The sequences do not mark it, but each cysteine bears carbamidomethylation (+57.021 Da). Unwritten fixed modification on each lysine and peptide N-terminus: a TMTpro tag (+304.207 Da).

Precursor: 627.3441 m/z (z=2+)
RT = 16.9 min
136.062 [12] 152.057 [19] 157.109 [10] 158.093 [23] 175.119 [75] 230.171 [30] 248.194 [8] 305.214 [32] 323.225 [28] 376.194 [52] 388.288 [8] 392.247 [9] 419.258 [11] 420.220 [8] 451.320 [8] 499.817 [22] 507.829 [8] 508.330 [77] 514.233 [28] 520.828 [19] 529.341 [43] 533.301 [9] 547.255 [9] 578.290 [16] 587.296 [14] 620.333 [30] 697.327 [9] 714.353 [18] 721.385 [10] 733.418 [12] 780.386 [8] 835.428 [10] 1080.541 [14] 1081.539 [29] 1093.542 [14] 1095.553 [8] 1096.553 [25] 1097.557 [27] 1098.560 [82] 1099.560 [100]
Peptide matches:
- NNSITSSAR [99%]
Mods: only the fixed ones; Molecular formula: C44[13C]7H89N15[15N]2O19; Calculated mass: 1252.6696 Da; Precursor mass error: +3.2 ppm; Bonds covered: 6 of 8; Protein: Mitotic spindle assembly checkpoint protein MAD1 (Mad1l1, Q9WTX8); Location: 352-360; Precursor neutral mass: 1252.674 Da; Residues whose order the peaks leave open: S6-A8
Fragment matches: 157.109 [y1-H2O], 158.093 [y1-NH3], 175.119 [y1], 305.214 [whole tag], 419.258 [b1], 420.220 [y4], 533.301 [b2], 620.333 [b3], 721.385 [y7], 733.418 [b4], 835.428 [y8]

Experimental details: This sample is of Mus musculus origin. Conditions of this sample: run type: fraction series; material: leukemia cells from xenograft; health: CRLF2-rearranged Ph-like B-cell acute lymphoblastic leukemia; treatment: ruxolitinib in vivo; extract: TiO2 phosphopeptide enrichment; mixed channels: ruxolitinib 0, 3, 7, 28, 56 days in two xenograft models; fraction: 17. Digestion was done with trypsin. Instrument: Q Exactive HF, HCD.